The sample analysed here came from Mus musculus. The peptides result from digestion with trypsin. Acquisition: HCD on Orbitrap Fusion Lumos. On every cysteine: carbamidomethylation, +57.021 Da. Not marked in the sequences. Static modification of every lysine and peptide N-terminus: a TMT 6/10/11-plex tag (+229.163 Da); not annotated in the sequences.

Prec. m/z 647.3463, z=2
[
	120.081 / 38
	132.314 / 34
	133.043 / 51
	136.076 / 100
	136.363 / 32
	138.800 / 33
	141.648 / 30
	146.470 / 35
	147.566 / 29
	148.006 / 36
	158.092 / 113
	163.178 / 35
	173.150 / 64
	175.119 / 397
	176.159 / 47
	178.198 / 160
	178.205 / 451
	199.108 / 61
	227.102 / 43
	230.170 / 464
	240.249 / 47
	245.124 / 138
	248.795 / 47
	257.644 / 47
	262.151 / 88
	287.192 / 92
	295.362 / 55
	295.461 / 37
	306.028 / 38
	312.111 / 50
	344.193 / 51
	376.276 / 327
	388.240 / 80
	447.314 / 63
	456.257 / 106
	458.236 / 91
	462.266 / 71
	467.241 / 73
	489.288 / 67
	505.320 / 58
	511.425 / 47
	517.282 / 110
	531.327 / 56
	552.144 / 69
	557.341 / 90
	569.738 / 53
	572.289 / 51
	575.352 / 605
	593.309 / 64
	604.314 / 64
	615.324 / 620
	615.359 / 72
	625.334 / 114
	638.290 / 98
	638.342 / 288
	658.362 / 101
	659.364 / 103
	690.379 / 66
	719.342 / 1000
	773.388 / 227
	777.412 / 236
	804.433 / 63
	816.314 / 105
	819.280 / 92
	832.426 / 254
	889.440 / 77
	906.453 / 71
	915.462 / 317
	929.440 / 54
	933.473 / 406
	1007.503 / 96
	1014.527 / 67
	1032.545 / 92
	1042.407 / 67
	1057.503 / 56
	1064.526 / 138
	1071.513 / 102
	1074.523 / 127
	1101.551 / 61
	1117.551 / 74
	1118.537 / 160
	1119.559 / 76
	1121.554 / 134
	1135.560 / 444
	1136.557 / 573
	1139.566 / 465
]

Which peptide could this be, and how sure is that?
GTESDLTVSR
Chance of being right: 99%

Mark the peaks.
| m/z | ion |
|---|---|
| 719.342 | b5 |
| 575.352 | y5 |
| 230.170 | whole tag |
| 933.473 | b7 |
| 175.119 | y1 |
| 915.462 | b7-H2O |
| 638.342 | p-H2O++ |
| 832.426 | b6 |
| 777.412 | y7 |
| 245.124 | y2-NH3 |
| 158.092 | y1-NH3 |
| 517.282 | b3 |
| 1007.503 | y9 |
| 1032.545 | b8 |
| 287.192 | b1 |
| 557.341 | y5-H2O |
| 262.151 | y2 |
| 388.240 | b2 |
| 462.266 | y4 |
| 906.453 | y8 |
| 1014.527 | b8-H2O |
| 489.288 | a3 |
| 690.379 | y6 |
| 604.314 | b4 |
| 804.433 | a6 |
| 344.193 | y3-NH3 |

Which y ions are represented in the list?
y1, y2, y4, y5, y6, y7, y8 and y9.

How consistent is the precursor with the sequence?
The calculated m/z is 647.3460, so the error is +0.4 ppm.

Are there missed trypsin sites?
Missed cleavages: none.